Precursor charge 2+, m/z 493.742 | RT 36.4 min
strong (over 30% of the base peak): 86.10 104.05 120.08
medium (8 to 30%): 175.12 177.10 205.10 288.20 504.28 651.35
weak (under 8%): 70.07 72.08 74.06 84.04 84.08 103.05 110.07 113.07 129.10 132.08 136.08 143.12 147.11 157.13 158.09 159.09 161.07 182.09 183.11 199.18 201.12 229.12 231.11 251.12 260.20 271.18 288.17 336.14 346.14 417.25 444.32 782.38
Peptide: FGMFSEIR
Est. probability: 99%
Mods: none | Formula: C45H67N11O12S | Monoisotopic mass: 985.4691 Da | Intensity explained: 83% | Bond coverage: 6 of 7 | Observed mass: 985.469 Da | Residues the ladder does not order: F1-G2
Peak identities:
120.08  imm F
104.05  imm M
86.10  imm L/I
651.35  y5
205.10  b2
504.28  y4
288.20  y2
175.12  y1
177.10  a2
271.18  y2-NH3
417.25  y3
336.14  b3
84.04  imm E-H2O
158.09  y1-NH3
782.38  y6

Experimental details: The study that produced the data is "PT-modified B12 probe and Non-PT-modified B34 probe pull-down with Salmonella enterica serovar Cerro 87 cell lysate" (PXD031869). Organism of origin: Salmonella enterica subsp. enterica serovar Cerro. Conditions of this sample: strain: Cerro 87; material: cell lysate pull-down; medium: LB; treatment: PT-modified DNA probe B12 pull-down. The digesting enzyme was trypsin. The mass spectrometer was Q Exactive.